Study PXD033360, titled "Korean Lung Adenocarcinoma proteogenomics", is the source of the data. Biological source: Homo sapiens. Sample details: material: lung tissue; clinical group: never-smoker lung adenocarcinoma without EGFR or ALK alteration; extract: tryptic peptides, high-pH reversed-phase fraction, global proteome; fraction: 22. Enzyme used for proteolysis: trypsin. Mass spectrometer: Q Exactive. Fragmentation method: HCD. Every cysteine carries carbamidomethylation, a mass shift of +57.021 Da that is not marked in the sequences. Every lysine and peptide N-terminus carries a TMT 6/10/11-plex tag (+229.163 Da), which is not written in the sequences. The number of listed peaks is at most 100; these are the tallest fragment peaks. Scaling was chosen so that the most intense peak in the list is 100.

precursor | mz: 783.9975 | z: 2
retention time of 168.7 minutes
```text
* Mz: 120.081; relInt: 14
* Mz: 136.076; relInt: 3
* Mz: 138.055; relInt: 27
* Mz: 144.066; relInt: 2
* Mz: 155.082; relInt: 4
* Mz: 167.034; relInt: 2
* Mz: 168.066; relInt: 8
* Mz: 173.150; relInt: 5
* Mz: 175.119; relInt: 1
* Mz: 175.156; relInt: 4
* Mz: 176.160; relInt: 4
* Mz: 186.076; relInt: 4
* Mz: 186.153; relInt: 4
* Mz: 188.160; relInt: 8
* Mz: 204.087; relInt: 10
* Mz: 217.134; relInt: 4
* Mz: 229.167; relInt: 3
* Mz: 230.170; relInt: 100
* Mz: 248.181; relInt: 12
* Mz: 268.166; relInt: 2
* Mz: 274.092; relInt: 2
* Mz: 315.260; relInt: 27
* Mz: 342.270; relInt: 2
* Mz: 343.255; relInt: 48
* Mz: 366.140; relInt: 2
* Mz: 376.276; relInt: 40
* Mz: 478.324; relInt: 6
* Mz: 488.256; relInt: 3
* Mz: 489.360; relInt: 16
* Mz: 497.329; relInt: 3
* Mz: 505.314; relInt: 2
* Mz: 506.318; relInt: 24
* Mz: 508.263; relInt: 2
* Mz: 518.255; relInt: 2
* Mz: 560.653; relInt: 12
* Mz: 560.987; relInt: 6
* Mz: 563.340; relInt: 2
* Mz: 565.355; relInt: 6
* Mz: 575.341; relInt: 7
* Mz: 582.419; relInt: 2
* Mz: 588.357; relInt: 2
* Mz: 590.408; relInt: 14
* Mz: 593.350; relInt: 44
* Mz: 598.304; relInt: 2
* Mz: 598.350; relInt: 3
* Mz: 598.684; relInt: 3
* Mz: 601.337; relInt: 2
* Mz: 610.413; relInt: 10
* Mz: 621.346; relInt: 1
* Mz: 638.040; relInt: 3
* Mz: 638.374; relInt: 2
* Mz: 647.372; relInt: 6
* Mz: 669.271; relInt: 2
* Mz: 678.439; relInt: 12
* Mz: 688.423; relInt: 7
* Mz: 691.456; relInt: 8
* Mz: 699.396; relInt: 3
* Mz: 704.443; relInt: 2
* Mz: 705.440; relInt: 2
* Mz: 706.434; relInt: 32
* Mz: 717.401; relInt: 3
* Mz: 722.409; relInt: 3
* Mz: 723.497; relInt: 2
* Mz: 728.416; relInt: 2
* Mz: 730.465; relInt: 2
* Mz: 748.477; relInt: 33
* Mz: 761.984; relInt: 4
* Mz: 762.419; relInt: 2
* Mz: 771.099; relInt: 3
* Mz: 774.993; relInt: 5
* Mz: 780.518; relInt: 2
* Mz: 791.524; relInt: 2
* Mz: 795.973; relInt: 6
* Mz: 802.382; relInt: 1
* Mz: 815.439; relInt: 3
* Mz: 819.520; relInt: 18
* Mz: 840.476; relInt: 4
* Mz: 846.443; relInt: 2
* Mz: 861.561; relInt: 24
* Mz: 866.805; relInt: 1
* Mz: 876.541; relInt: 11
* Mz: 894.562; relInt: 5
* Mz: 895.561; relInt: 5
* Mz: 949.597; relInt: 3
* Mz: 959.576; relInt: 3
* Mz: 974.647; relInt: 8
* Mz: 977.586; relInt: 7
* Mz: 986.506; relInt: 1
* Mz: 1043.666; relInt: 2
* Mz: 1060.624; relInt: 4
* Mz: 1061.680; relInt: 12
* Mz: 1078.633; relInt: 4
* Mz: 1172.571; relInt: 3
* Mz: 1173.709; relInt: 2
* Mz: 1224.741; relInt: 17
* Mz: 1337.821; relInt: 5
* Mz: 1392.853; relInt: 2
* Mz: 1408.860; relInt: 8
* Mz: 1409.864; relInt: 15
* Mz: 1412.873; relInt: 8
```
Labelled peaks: {"230.170": "whole tag", "343.255": "b1", "593.350": "b3", "376.276": "y1", "748.477": "y5", "706.434": "b4", "315.260": "a1", "861.561": "y6", "506.318": "b2", "819.520": "b5", "1224.741": "y9", "489.360": "y2", "590.408": "y3", "678.439": "a4", "1061.680": "y8", "876.541": "b6", "974.647": "y7", "691.456": "y4", "688.423": "b4-H2O", "575.341": "b3-H2O", "977.586": "b7", "565.355": "a3", "478.324": "a2", "774.993": "parent-H2O++", "1060.624": "b8-H2O", "1078.633": "b8", "949.597": "a7", "959.576": "b7-H2O", "136.076": "imm. Y", "1173.709": "b9-H2O", "791.524": "a5", "730.465": "y5-H2O", "1043.666": "y8-H2O"}
Peptide call: LYSILGTTLK (near certain, 99%)
Precursor error: +0.4 ppm
Matched intensity: 66%
Bond coverage: 9 of 9
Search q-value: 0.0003
Protein's organism: Homo sapiens